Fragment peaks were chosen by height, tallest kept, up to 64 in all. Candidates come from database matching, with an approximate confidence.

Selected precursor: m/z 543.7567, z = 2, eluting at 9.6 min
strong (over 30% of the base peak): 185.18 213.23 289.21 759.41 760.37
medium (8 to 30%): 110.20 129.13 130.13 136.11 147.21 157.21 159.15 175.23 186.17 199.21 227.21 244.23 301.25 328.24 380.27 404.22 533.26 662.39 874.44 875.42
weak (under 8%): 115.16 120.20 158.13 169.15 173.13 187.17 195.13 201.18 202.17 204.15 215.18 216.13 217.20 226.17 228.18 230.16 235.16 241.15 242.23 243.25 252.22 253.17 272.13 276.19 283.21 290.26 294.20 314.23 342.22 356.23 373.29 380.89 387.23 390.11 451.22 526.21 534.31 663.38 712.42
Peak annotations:
- 175.23: y1 +R
- 289.21: y3 +GG
- 404.22: y4 +D
- 533.26: y5 +E
- 662.39: y6 +E
- 759.41: y7 +P
- 380.27: y7 2+
- 874.44: y8 +D
- 213.23: b2 +LV
- 328.24: b3 +D
- 157.21: y1-H2O
- 215.18: y2-NH3
- 272.13: y3-NH3
- 387.23: y4-NH3
- 195.13: b2-H2O
- 185.18: a2
- 534.31: y5 13C
- 663.38: y6 13C
- 760.37: y7 13C
- 875.42: y8 13C
ID: LVDPEEDGGR (99%)
Chemical formula: C44H71N13O19; Backbone bonds with an ion: 7 of 9; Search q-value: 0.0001; Species: Apis mellifera; Neutral mass: 1085.499 Da; Residues the ladder does not order: L1-V2

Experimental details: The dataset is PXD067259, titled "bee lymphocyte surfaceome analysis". Biological source: Apis mellifera. Sample details: material: hemocytes; extract: cell-surface tryptic shaving peptides. Digestion enzyme: trypsin. For these measurements the instrument was Orbitrap Exploris 240 and fragmentation was done by HCD. Low-resolution MS/MS; allow 0.5 m/z on fragment masses.